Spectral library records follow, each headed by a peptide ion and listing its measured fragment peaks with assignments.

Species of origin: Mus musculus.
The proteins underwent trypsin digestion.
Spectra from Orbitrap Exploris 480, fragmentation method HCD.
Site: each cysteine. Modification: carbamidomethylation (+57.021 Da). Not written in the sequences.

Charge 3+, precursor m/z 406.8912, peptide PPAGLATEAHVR
> 110.072 18 imm(H)
> 120.081 100
> 129.103 35
> 130.087 18
> 132.081 17
> 136.076 23
> 141.102 28
> 147.113 30
> 159.092 39
> 169.098 17
> 170.060 55
> 173.129 13
> 175.120 34 y1
> 183.149 11
> 199.181 16
> 201.123 10
> 206.127 12 y3^2
> 219.150 17
> 226.120 18 internal PAG
> 235.108 9
> 241.646 17 y4^2
> 262.139 25
> 274.188 17 y2
> 303.176 10
> 305.129 12
> 311.209 14
> 322.156 12
> 339.204 12 internal PAGL
> 350.193 9
> 350.692 9
> 357.186 14
> 361.211 10
> 374.540 39 y11^3
> 375.239 24
> 397.692 25
> 400.889 9 precursor-H2O^3
> 411.246 35 y3
> 416.262 11
> 436.257 21 b5
> 462.254 24
> 477.264 16 y9^2
> 482.283 38 y4
> 483.292 11
> 485.777 10
> 487.264 13
> 507.294 21 b6
> 512.776 9 y10^2
> 555.268 10
> 556.273 12
> 561.306 18 y11^2
> 586.335 19
> 587.348 10
> 590.330 11 b7-H2O
> 611.328 32 y5
> 625.318 30
> 695.426 45
> 699.378 10
> 700.367 22
> 711.366 11
> 712.372 49 y6
> 737.385 13 b8
> 783.414 41 y7
> 953.519 18 y9
> 1024.561 19 y10
Estimated confidence: firm

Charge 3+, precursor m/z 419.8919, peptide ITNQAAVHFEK
> 110.072 6 imm(H)
> 120.081 100 imm(F)
> 129.102 14 y1-H2O
> 130.086 9 y1-NH3
> 132.077 4
> 136.076 21
> 142.123 4
> 147.113 24 y1
> 175.119 6
> 181.061 14
> 187.144 11 a2
> 198.088 5
> 199.072 8
> 201.123 4
> 204.135 5
> 215.139 9 b2
> 216.098 46
> 219.149 64
> 226.083 5
> 234.146 7
> 243.109 6
> 244.093 5
> 246.181 11
> 247.144 9
> 276.156 4 y2
> 314.174 7
> 329.181 4 b3
> 347.229 17
> 360.190 5
> 362.700 5
> 367.216 7
> 378.204 8
> 387.708 10
> 411.224 7
> 423.224 5 y3
> 456.239 6 y8-H2O^2
> 456.734 7 y8-NH3^2
> 459.264 4
> 462.255 7
> 510.294 17
> 522.269 7 y9^2
> 530.252 5
> 560.281 9 y4
> 564.282 4 y10-NH3^2
> 572.302 6
> 572.793 7 y10^2
> 573.296 21
> 574.293 21
> 577.290 4
> 590.314 27
> 591.318 48
> 623.377 59
> 625.251 5
> 659.354 6 y5
> 674.364 4
> 689.385 9
> 690.388 27
> 708.363 5
> 724.338 4
> 730.391 12 y6
> 734.410 24
> 751.437 4
> 801.429 19 y7
> 929.484 4 y8
Estimated confidence: firm